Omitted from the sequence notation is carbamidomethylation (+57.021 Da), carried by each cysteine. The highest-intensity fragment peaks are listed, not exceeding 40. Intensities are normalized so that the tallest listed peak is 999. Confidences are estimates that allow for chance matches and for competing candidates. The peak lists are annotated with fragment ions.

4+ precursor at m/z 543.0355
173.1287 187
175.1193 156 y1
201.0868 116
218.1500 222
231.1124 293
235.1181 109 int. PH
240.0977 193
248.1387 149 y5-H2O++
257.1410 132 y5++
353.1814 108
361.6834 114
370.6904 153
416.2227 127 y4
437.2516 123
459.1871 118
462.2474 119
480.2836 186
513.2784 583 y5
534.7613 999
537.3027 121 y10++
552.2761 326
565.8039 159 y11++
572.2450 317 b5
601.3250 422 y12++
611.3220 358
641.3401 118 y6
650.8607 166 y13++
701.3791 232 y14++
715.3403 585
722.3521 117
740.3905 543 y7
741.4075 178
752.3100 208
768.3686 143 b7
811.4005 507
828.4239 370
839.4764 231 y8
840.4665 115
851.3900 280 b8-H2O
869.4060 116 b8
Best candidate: GEFHTPVTVAGPHVVQPSGPR
Estimated confidence: 99%
Other candidates: none
PTMs: none
Mass error: +0.1 ppm
Explained intensity: 42%
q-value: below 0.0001
Observed mass: 2168.113 Da

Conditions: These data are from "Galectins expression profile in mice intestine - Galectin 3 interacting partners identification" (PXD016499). The biological material was derived from Mus musculus. The study asks whether glycolipid- and galectin-driven (GL-Lect) endocytosis operates in mouse intestinal enterocytes. Galectins in jejunum enterocyte lysates were enriched with lactose beads and identified by MS. His-tagged galectin-3 bound to jejunum (versus PBS alone) was pulled down with Ni-NTA to identify its binding partners. Sample conditions: strain: C57BL/6; material: jejunum enterocytes. Digestion enzyme: trypsin. Fragmented using HCD.